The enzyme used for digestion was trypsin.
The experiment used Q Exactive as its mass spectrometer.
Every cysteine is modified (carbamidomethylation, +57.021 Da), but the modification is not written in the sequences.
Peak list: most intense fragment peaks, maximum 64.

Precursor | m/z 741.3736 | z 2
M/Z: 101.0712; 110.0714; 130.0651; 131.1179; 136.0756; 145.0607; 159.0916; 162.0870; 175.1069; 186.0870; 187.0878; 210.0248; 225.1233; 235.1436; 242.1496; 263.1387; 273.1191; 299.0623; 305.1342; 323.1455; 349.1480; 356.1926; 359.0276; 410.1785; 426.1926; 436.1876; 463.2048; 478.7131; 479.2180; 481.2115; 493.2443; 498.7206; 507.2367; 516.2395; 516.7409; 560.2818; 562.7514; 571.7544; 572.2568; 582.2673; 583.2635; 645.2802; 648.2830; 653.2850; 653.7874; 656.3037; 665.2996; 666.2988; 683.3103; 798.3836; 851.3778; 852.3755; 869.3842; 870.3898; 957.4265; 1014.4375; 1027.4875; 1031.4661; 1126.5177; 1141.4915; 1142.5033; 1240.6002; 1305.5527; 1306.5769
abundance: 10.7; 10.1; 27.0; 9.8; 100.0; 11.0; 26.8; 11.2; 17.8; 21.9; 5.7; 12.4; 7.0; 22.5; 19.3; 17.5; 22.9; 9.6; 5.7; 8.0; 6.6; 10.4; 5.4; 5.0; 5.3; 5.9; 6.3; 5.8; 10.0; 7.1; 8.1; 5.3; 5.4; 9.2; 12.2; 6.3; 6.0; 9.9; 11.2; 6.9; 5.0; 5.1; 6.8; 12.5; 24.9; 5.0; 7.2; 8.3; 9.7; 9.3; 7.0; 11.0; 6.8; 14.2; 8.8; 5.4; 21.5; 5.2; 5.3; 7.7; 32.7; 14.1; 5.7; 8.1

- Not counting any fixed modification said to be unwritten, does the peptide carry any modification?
  No reportable modification.

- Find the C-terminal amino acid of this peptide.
  K, that is, lysine.

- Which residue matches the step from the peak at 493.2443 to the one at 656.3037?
  Taking the difference yields 163.0594, in agreement with tyrosine (Y), residue mass 163.0633.

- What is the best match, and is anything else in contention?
  LQNVTQAAYSMQK, near certain, 99%

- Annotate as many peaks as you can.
  imm Q (101.0712), imm Y (136.0756), b2-NH3 (225.1233), b2 (242.1496), b3 (356.1926), y4 (493.2443), y5 (656.3037), y7 (798.3836), y9 (1027.4875), y11 (1240.6002)

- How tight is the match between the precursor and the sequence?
  The computed m/z is 741.3745; the error is therefore -1.2 ppm.